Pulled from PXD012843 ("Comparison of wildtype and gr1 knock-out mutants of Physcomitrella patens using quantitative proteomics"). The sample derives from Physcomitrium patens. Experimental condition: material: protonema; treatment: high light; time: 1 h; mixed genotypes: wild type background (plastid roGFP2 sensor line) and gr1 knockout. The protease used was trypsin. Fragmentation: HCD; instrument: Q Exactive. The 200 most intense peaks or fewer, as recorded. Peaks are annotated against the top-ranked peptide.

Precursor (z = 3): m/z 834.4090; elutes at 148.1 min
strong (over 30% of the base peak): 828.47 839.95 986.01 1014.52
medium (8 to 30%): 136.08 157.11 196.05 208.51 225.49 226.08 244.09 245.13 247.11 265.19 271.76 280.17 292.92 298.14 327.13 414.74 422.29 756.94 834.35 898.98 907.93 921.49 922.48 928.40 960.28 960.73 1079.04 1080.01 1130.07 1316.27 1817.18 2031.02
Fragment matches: y8 at 828.47; y8^2 at 414.74; y16^2 at 839.95; y17^2 at 921.49; y18^2 at 986.01; y19^2 at 1014.52; y20^2 at 1079.04; b2 at 244.09; b2-H2O at 226.08; b3-H2O at 327.13; Imm-Y at 136.08
Candidates:
#1 ENTEGEYSGLEHEVVPGVVESLK [probable, 90%]
Calculated monoisotopic mass: 2500.1969 Da | Precursor error: +3.3 ppm | Residues whose order the peaks leave open: E1-N2, S8-V15, P16-K23